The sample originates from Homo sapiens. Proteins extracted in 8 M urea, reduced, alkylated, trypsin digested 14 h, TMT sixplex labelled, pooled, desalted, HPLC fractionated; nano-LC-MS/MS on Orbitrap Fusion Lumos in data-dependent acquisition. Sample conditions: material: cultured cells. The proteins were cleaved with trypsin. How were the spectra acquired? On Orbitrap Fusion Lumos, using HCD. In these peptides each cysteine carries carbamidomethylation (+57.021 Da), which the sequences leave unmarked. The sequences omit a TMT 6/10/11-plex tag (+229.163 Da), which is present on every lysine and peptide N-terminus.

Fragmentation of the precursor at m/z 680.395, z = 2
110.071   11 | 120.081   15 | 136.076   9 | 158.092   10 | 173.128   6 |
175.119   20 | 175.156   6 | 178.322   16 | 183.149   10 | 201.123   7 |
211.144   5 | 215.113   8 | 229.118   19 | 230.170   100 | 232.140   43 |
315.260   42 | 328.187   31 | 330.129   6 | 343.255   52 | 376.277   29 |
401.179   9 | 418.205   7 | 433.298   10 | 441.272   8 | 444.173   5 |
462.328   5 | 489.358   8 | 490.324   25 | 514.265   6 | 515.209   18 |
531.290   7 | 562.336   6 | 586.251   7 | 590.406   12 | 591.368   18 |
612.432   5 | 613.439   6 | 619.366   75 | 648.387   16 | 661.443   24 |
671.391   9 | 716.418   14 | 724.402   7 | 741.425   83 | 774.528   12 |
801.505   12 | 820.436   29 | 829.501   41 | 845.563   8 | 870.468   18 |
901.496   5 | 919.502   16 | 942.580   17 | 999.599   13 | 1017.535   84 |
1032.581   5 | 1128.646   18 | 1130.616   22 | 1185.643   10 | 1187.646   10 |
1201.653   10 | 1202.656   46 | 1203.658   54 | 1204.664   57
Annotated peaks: 120.081: imm(F), 158.092: y1-NH3, 175.119: y1, 183.149: internal-PI-CO, 211.144: internal-PI, 215.113: y2-NH3, 230.170: tag ion, 232.140: y2, 315.260: a1, 343.255: b1, 401.179: y4-NH3, 418.205: y4, 462.328: a2, 490.324: b2, 514.265: y5-NH3, 531.290: y5, 591.368: a3, 619.366: b3, 671.391: p-H2O++, 716.418: b4, 724.402: y7-NH3, 741.425: y7, 801.505: a5, 829.501: b5, 870.468: y8, 942.580: b6, 999.599: b7, 1017.535: y9, 1128.646: b8
Proposed sequence: IFEPILGEGR - very high, 99%
PTMs: only the fixed ones
Elemental formula: C60[13C]4H103N14[15N]O17
Cleavages seen: 9 of 9
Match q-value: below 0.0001
Source protein: DNA polymerase delta catalytic subunit (POLD1, P28340)
Position in protein: 969-978
Precursor neutral mass: 1358.775 Da
Order not fixed by the main ion series: none